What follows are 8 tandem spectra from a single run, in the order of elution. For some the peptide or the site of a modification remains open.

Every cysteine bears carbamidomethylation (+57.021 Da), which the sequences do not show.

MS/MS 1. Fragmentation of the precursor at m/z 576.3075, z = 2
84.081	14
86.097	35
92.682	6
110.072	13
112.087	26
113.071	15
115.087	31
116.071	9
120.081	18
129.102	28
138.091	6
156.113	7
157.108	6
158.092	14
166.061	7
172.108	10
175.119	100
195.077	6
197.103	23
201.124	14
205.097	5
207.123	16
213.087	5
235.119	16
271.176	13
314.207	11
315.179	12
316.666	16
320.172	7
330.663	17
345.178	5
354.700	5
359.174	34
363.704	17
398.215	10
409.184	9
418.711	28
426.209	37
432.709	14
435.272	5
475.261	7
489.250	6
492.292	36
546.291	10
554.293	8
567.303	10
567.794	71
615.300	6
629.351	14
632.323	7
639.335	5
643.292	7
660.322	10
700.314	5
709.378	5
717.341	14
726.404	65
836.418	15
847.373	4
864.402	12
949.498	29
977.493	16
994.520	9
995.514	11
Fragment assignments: 175.12: y1 +R | 435.27: y3 +FL | 492.29: y4 +G | 629.35: y5 +H | 315.18: y5++ | 726.40: y6 +P | 363.70: y6++ | 213.09: b2 +[Gln->pyro-Glu]-QT | 426.21: b4 +GR | 660.32: b6 +PH | 330.66: b6++ | 717.34: b7 +G | 359.17: b7++ | 864.40: b8 +F | 432.71: b8++ | 977.49: b9 +L | 489.25: b9++ | 157.11: y1-H2O | 158.09: y1-NH3 | 271.18: y2-NH3 | 475.26: y4-NH3 | 709.38: y6-NH3 | 195.08: b2-H2O | 409.18: b4-NH3 | 643.29: b6-NH3 | 700.31: b7-NH3 | 398.22: a4 | 632.32: a6 | 836.42: a8 | 949.50: a9 | 567.30: precursor-H2O++ | 567.79: precursor-NH3++ | 205.10: int(GF) | 207.12: int(PH-CO) | 235.12: int(PH) | 86.10: immonium L/I | 110.07: immonium H | 112.09: immonium R-NH3 | 120.08: immonium F
Best match: [Gln->pyro-Glu]-QTGRPHGFLR, almost certain, 99%
Elemental formula: C51H78N18O13; Monoisotopic mass: 1150.5996 Da; Explained intensity: 72%

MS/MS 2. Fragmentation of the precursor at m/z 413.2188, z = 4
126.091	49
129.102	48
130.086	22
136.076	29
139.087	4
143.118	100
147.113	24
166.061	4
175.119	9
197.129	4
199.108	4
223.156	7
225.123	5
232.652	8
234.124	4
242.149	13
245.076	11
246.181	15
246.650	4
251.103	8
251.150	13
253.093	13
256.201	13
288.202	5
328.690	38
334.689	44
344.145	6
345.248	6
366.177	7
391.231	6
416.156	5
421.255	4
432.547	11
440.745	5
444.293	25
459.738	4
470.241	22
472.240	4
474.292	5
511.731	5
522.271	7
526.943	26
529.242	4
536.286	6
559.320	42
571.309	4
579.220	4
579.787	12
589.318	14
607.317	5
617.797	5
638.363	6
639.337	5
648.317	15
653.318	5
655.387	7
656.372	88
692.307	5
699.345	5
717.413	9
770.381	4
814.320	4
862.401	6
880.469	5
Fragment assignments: 147.11: y1 +K | 246.18: y2 +V | 345.25: y3 +V | 474.29: y4 +E | 589.32: y5 +D | 717.41: y6 +K | 880.47: y7 +Y | 440.75: y7++ | 522.27: y8++ +Y | 579.79: y9++ +D | 648.32: y10++ +H | 432.55: y10+++ | 470.24: y11+++ +L | 242.15: b2 +[Acetyl]-AK | 246.65: b4++ +LH | 607.32: b5 +D | 770.38: b6 +Y | 129.10: y1-H2O | 130.09: y1-NH3 | 571.31: y5-H2O | 225.12: b2-NH3 | 344.15: int(DEV) | 366.18: int(LHD) | 416.16: int(HDY) | 472.24: int(KDEV) | 529.24: int(LHDY) | 579.22: int(HDYY) | 136.08: immonium Y
Best match: [Acetyl]-AKLHDYYKDEVVK, highly likely, 95%
Elemental formula: C76H116N18O23; Monoisotopic mass: 1648.8461 Da; Explained intensity: 35%

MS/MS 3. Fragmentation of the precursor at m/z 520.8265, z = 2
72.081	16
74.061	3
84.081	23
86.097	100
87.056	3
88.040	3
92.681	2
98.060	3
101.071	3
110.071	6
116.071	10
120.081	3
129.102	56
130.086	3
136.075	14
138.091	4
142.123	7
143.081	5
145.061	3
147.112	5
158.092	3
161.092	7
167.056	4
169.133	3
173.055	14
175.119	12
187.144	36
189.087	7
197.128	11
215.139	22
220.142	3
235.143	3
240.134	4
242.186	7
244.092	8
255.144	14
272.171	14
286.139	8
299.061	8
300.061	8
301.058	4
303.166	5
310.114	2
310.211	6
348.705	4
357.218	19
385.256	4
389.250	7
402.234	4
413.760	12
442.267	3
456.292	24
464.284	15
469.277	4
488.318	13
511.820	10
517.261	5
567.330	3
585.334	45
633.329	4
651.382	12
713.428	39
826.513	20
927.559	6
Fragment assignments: 175.12: y1 +R | 272.17: y2 +P | 385.26: y3 +I | 456.29: y4 +A | 585.33: y5 +E | 713.43: y6 +K | 357.22: y6++ | 826.51: y7 +I | 413.76: y7++ | 927.56: y8 +T | 464.28: y8++ | 215.14: b2 +IT | 158.09: y1-NH3 | 255.14: y2-NH3 | 348.71: y6-NH3++ | 197.13: b2-H2O | 310.21: b3-H2O | 187.14: a2 | 511.82: precursor-H2O++ | 242.19: int(IK) | 442.27: int(IKEA) | 74.06: immonium T | 84.08: immonium K-NH3 | 86.10: immonium L/I
Best match: ITIKEAIPR, almost certain, 99%
Elemental formula: C47H85N13O13; Monoisotopic mass: 1039.6390 Da; Explained intensity: 61%

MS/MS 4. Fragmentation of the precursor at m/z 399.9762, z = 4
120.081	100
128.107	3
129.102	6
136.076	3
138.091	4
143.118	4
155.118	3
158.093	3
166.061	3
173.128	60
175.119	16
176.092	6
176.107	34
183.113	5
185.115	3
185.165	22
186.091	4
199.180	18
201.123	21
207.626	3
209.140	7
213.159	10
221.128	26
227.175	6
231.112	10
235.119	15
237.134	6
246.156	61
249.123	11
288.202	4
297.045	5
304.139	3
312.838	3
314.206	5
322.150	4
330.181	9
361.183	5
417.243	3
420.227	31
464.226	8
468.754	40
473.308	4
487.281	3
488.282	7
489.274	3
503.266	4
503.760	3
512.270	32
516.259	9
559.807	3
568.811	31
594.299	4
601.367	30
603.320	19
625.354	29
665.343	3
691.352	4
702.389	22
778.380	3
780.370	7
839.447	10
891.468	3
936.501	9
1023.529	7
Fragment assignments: 175.12: y1 +R | 246.16: y2 +A | 361.18: y3 +D | 489.27: y4 +K | 603.32: y5 +N | 702.39: y6 +V | 839.45: y7 +H | 420.23: y7++ | 936.50: y8 +P | 468.75: y8++ | 312.84: y8+++ | 1023.53: y9 +S | 512.27: y9++ | 568.81: y10++ +I | 625.35: y11++ +L | 249.12: b2 +FT | 158.09: y1-NH3 | 503.27: y9-H2O++ | 503.76: y9-NH3++ | 559.81: y10-H2O++ | 231.11: b2-H2O | 330.18: b3-H2O | 221.13: a2 | 173.13: int(TV-CO) | 183.11: int(TV-H2O) | 185.17: int(VL-CO) | 199.18: int(LI-CO) | 201.12: int(TV) | 209.14: int(HV-CO) | 213.16: int(VL) | 227.18: int(LI) | 235.12: int(PH) | 237.13: int(HV) | 304.14: int(SPH-H2O) | 314.21: int(TVL) | 322.15: int(SPH) | 691.35: int(PHVNKD) | 120.08: immonium F
Best match: FTVLISPHVNKDAR, almost certain, 99%
Elemental formula: C72H117N21O20; Monoisotopic mass: 1595.8784 Da; Explained intensity: 80%

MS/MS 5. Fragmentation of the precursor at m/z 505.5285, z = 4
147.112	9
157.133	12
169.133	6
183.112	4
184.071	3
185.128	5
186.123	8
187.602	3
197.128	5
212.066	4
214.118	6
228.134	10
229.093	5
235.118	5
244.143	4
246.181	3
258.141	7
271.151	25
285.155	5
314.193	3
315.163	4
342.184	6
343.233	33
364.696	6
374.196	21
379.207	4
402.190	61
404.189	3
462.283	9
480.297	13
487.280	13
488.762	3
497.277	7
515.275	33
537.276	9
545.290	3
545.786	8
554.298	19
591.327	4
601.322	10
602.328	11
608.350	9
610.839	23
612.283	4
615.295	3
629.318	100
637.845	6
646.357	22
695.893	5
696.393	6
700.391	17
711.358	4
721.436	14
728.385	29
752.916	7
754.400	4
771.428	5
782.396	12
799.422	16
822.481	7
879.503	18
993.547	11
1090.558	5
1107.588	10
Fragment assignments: 147.11: y1 +K | 246.18: y2 +V | 343.23: y3 +P | 480.30: y4 +H | 608.35: y5 +Q | 721.44: y6 +L | 822.48: y7 +T | 879.50: y8 +G | 993.55: y9 +N | 497.28: y9++ | 1107.59: y10 +N | 554.30: y10++ | 610.84: y11++ +L | 646.36: y12++ +A | 695.89: y13++ +V | 752.92: y14++ +N | 271.15: b2 +RN | 402.19: b3 +M | 515.28: b4 +I | 258.14: b4++ | 629.32: b5 +N | 315.16: b5++ | 728.39: b6 +V | 364.70: b6++ | 799.42: b7 +A | 462.28: y4-H2O | 591.33: y5-NH3 | 488.76: y9-NH3++ | 1090.56: y10-NH3 | 545.29: y10-H2O++ | 545.79: y10-NH3++ | 602.33: y11-NH3++ | 637.85: y12-NH3++ | 711.36: b6-NH3 | 782.40: b7-NH3 | 374.20: a3 | 487.28: a4 | 601.32: a5 | 700.39: a6 | 771.43: a7 | 157.13: int(AL-CO) | 169.13: int(PV-CO) | 185.13: int(AL) | 186.12: int(NV-CO) | 197.13: int(PV) | 214.12: int(NV) | 228.13: int(IN) | 229.09: int(NN) | 235.12: int(HP) | 285.16: int(NVA) | 379.21: int(LQH) | 696.39: y13++ 13C
Best match: RNMINVALNNGTLQHPVK, almost certain, 99%
Elemental formula: C86H147N29O25S; Monoisotopic mass: 2018.0844 Da; Explained intensity: 93%

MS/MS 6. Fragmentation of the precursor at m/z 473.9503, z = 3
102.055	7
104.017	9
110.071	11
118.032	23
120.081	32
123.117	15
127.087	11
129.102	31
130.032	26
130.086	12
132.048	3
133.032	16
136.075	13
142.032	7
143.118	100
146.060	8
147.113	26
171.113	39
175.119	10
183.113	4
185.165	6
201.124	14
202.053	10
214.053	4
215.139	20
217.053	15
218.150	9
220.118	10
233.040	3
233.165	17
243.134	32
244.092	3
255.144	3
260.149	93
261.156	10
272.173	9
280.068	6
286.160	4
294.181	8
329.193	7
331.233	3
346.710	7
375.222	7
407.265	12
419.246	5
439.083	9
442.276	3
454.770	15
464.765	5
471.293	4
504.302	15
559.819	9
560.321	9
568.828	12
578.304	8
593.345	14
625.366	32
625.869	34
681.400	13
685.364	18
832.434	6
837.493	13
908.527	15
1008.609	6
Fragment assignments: 147.11: y1 +K | 218.15: y2 +A | 331.23: y3 +L | 681.40: y6 +HNV | 837.49: y8 +GV | 419.25: y8++ | 908.53: y9 +A | 454.77: y9++ | 504.30: y10++ +V | 568.83: y11++ +E | 625.37: y12++ +L | 171.11: b2 +AV | 129.10: y1-H2O | 130.09: y1-NH3 | 201.12: y2-NH3 | 559.82: y11-H2O++ | 143.12: a2 | 102.06: immonium E | 110.07: immonium H | 560.32: y11-H2O++ 13C | 625.87: y12++ 13C
Best match: AVLEVAGVHNVLAK, almost certain, 99%
Elemental formula: C64H110N18O18; Monoisotopic mass: 1418.8245 Da; Explained intensity: 44%

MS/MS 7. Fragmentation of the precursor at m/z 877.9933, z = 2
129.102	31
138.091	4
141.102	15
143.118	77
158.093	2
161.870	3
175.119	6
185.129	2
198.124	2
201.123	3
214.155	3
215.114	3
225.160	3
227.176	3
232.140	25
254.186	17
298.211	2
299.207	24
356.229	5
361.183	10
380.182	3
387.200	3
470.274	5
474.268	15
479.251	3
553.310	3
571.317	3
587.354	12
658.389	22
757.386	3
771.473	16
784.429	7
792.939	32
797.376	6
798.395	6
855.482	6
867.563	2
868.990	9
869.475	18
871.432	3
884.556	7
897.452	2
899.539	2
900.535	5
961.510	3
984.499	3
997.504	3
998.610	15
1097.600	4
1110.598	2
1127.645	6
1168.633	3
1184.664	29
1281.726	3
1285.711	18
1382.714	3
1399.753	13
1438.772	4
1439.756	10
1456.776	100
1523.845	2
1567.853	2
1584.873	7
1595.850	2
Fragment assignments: no ion series assigned
Best match: unknown

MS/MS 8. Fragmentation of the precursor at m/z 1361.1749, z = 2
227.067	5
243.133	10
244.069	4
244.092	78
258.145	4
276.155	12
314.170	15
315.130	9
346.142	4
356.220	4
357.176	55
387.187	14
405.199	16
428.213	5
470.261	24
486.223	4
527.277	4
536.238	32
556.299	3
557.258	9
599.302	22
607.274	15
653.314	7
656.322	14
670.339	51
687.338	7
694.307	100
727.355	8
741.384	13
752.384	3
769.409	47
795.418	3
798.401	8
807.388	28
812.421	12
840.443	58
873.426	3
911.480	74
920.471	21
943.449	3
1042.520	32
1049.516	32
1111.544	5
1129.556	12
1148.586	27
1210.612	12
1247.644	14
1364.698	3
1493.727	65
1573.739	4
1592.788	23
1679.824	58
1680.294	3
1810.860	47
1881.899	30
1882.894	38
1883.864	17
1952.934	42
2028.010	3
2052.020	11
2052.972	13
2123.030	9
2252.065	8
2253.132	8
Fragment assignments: 276.16: y2 +EK | 405.20: y3 +E | 536.24: y4 +M | 607.27: y5 +A | 694.31: y6 +S | 807.39: y7 +I | 920.47: y8 +L | 1049.52: y9 +E | 1148.59: y10 +V | 1247.64: y11 +V | 1493.73: y13 +MD | 1592.79: y14 +V | 1679.82: y15 +S | 1810.86: y16 +M | 1881.90: y17 +A | 1952.93: y18 +A | 2052.02: y19 +V | 2123.03: y20 +A | 2252.07: y21 +E | 244.09: b2 +DQ | 357.18: b3 +I | 470.26: b4 +I | 599.30: b5 +E | 670.34: b6 +A | 769.41: b7 +V | 840.44: b8 +A | 911.48: b9 +A | 1042.52: b10 +M | 1129.56: b11 +S | 258.15: y2-H2O | 387.19: y3-H2O | 227.07: b2-NH3 | 653.31: b6-NH3 | 752.38: b7-NH3 | 1111.54: b11-H2O | 1210.61: b12-H2O | 243.13: int(IE) | 314.17: int(IEA) | 346.14: int(VMD) | 356.22: int(IIE) | 1882.89: y17 13C
Best match: DQIIEAVAAMSVMDVVELISAMEEK, almost certain, 99%
Elemental formula: C116H197N27O41S3; Monoisotopic mass: 2720.3322 Da; Explained intensity: 88%

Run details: Experimental condition: method: data-dependent acquisition. Protease for the digest: trypsin. Fragmentation used: HCD.